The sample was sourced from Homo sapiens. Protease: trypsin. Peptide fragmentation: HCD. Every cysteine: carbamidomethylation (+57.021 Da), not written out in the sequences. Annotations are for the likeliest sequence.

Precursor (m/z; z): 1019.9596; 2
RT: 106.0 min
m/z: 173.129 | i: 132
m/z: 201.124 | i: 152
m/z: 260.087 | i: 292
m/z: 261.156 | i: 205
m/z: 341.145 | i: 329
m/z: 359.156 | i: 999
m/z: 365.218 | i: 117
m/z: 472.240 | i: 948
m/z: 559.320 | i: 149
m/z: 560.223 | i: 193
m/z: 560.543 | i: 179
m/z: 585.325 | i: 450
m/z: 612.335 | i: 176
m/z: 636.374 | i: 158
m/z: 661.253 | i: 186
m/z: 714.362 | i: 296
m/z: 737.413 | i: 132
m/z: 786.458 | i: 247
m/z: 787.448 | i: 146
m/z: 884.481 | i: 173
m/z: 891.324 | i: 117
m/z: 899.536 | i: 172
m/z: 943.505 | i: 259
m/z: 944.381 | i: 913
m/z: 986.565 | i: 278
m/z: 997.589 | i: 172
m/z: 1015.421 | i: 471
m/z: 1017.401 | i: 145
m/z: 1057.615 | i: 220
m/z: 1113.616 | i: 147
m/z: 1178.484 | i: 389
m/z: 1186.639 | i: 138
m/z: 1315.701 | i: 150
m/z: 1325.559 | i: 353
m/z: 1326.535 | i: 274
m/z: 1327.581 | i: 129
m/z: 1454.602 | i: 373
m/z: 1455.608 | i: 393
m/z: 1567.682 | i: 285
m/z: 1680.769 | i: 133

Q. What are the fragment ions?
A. y5 (661.253), y7 +PW (944.381), y8 +A (1015.421), y9 +Y (1178.484), y10 +F (1325.559), y11 +E (1454.602), y12 +L (1567.682), y13 +L (1680.769), b2 +[Carbamyl]-DT (260.087), b3 +V (359.156), b4 +L (472.240), b5 +L (585.325), b6 +E (714.362), b3-H2O (341.145), internal TV-CO (173.129), internal TV (201.124), y11 13C (1455.608)

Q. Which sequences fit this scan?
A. [Carbamyl]-DTVLLEFYAPWCGHCK (near certain, 99%)

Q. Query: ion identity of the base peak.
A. m/z 359.156, ion b3, the first 3 residues (DTV), charge 1+.

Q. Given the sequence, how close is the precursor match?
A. From the calculated m/z, 1019.9611, an error of -1.5 ppm follows.

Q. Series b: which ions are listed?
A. b2, b3, b4, b5 and b6.